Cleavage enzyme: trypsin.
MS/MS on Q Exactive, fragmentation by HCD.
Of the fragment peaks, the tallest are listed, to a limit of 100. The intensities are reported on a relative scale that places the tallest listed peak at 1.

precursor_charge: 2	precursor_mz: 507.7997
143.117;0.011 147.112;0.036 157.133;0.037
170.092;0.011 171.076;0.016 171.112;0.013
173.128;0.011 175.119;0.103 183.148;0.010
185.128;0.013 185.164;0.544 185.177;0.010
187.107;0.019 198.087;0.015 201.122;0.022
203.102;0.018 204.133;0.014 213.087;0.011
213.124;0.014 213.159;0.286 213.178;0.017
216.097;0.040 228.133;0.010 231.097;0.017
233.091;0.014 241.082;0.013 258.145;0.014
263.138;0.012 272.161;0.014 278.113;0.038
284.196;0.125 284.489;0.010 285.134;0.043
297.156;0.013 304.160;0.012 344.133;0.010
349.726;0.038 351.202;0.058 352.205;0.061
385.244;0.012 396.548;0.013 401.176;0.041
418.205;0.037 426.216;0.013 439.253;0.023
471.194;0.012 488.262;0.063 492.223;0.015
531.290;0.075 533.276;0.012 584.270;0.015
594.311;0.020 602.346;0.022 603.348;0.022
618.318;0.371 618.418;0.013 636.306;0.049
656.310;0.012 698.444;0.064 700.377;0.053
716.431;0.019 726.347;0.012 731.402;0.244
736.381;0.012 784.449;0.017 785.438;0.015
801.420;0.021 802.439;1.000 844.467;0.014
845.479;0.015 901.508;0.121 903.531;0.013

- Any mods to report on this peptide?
  No, none to report.

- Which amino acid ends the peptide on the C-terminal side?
  R, arginine.

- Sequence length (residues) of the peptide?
  It contains 9 residues.

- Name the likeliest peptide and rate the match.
  #1 IVALSINER | almost certain

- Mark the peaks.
  y1 at 175.119 | y2 at 304.160 | y3 at 418.205 | y4 at 531.290 | y5 at 618.318 | y6 at 731.402 | y7 at 802.439 | y8 at 901.508 | b2 at 213.159 | b3 at 284.196 | y3-NH3 at 401.176 | a2 at 185.164 | internal-VA-CO at 143.117 | internal-AL-CO at 157.133 | internal-VA at 171.112 | internal-LS-CO at 173.128 | internal-AL at 185.128 | internal-LS at 201.122 | internal-IN at 228.133 | internal-ALS at 272.161 | internal-ALSI at 385.244

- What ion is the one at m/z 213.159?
  m/z 213.159, ion b2, the first 2 residues (IV), charge 1+.